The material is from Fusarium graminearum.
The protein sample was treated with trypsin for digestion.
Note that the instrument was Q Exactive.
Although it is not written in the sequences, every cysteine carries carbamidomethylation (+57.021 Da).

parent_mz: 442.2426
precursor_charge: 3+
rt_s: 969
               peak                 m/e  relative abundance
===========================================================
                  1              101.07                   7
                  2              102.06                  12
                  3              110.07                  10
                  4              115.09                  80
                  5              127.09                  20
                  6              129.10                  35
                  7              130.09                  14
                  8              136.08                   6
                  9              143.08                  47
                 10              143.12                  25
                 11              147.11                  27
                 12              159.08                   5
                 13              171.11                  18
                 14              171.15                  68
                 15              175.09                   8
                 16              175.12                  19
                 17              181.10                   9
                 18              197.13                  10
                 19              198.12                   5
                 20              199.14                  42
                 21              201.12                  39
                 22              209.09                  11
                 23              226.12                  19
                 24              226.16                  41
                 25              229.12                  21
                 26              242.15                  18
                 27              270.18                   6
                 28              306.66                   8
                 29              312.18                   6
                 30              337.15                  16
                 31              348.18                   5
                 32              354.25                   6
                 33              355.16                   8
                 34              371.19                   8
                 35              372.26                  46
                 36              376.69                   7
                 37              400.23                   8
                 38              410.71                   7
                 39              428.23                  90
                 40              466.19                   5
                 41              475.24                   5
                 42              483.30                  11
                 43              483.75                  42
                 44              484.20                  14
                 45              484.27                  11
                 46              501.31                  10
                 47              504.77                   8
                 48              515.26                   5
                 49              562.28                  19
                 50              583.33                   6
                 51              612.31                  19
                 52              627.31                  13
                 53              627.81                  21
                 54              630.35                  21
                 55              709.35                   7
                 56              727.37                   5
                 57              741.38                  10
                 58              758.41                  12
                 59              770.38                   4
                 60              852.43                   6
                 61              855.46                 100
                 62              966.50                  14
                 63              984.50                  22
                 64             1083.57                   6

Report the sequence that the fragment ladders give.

A neutral mass of 1323.706 Da follows from the precursor at m/z 442.2426 with charge 3+.

y series | from C-terminus | start H2O + H+ (19.018):
y1 147.11: +128.09 = K
y3 372.26: +225.15 = possibly K + P
y4 501.31: +129.05 = E
y5 630.35: +129.04 = E
y6 758.41: +128.06 = Q
y7 855.46: +97.05 = P
y8 984.50: +129.04 = E
y9 1083.57: +99.07 = V
Interval from the last y ion to the full peptide (MH+): 241.14 = possibly L/I + Q

b ladder from the N-terminus, baseline proton = 1.007:
b2 143.08: +142.07 = tentatively A + A
b3 242.15: +99.07 = V

That gives [142.07 Da]VVEPQEE[225.15 Da]K; these steps do not settle the rest.

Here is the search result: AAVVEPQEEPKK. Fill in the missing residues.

AA accounts for the 142.07 gap (calc. 142.074).
PK accounts for the 225.15 gap (calc. 225.148).
Whole peptide: calculated 1323.703 Da, measured 1323.706.

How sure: confident, 99%
Peak assignments:
101.07 → immonium Q
102.06 → immonium E
115.09 → a2
129.10 → y1-18
130.09 → y1-17
143.08 → b2
147.11 → y1
171.15 → int. VV-28
198.12 → int. PQ-28
199.14 → int. VV
201.12 → int. VE-28
226.12 → int. PQ
226.16 → int. PK
229.12 → int. VE
242.15 → b3
270.18 → int. AVV
337.15 → int. EPQ-18
354.25 → y3-18
355.16 → int. EPQ
371.19 → y6-17^2
372.26 → y3
428.23 → y7^2
483.30 → y4-18
483.75 → y8-18^2
484.20 → int. EPQE
501.31 → y4
630.35 → y5
741.38 → y6-17
758.41 → y6
855.46 → y7
966.50 → y8-18
984.50 → y8
1083.57 → y9
Probably co-isolated: LGTPDQPR, charge 2, m/z 442.23; its peaks: b2 171.11, y1 175.12, y3 400.23, y4 515.26, y5 612.31, b7 709.35, y7 770.38